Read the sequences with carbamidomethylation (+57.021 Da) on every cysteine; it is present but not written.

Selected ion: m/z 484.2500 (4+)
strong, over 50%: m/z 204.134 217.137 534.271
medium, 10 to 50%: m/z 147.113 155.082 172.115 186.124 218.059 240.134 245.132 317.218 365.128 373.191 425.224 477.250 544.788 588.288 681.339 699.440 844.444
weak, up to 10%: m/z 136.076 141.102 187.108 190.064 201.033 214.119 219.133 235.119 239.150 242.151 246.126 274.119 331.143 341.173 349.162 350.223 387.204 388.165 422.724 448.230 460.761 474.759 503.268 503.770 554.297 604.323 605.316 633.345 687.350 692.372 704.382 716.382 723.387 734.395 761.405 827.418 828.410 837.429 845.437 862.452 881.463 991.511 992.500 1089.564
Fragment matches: 217.137 (a2), 534.271 (y5), 204.134 (y2), 681.339 (y6), 317.218 (y3), 218.059 (GC internal), 544.788 (b10-H2O++), 245.132 (b2), 477.250 (y4), 147.113 (y1), 365.128 (FGC internal), 425.224 (b7++), 186.124 (y2-H2O), 373.191 (b3), 845.437 (y15++), 235.119 (PH internal), 341.173 (y6++), 242.151 (IQ internal), 448.230 (PHNV internal), 503.770 (b9++ 13C), 331.143 (GCI internal), 503.268 (b9++), 828.410 (y7), 474.759 (b8++), 190.064 (GC-CO internal), 349.162 (PHN internal), 214.119 (NV internal), 187.108 (y2-NH3), 388.165 (GCIG internal)
What it could be:
- MIQKPHNVGTFFGCIGK	firm
Mods: only the fixed ones; Calculated monoisotopic mass: 1932.9702 Da; Share of listed intensity explained: 71%; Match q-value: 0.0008; Neutral mass: 1932.971 Da; Order not shown by the fragments: M1-I2, K4-N7

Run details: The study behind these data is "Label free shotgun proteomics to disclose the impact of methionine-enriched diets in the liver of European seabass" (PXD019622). In terms of species, the sample is from Dicentrarchus labrax. The sample: material: liver; time: 85 days of feeding. Cleavage enzyme: trypsin. Mass spectrometer: Q Exactive.